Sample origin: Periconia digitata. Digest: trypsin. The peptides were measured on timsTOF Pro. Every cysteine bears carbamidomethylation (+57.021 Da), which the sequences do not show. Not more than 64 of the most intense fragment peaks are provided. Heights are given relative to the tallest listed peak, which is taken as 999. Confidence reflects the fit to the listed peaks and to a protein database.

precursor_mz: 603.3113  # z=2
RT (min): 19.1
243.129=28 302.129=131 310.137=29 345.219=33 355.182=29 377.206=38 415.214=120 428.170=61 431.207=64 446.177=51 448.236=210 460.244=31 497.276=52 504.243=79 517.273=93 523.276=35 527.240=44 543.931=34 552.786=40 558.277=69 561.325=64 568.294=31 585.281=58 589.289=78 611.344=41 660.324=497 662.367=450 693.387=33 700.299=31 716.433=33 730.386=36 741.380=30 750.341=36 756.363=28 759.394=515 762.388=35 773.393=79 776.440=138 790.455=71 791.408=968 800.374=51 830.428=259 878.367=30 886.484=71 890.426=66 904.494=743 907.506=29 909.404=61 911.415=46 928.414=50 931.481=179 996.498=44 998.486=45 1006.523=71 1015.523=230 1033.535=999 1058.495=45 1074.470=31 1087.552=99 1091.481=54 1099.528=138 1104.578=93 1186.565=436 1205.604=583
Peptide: TAELETIATEK - almost certain, 99%
Elemental formula: C51H88N12O21
Intensity explained: 50%
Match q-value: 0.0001
Order not fixed by the main ion series: T9-K11
Annotated peaks:
302.13	b3
377.21	y3
415.21	b4
431.21	y4-NH3
448.24	y4
517.27	y9^2
552.79	y10^2
561.33	y5
662.37	y6
773.39	y7-H2O
791.41	y7
886.48	y8-H2O
904.49	y8
1015.52	y9-H2O
1033.54	y9
1087.55	y10-NH3
1104.58	y10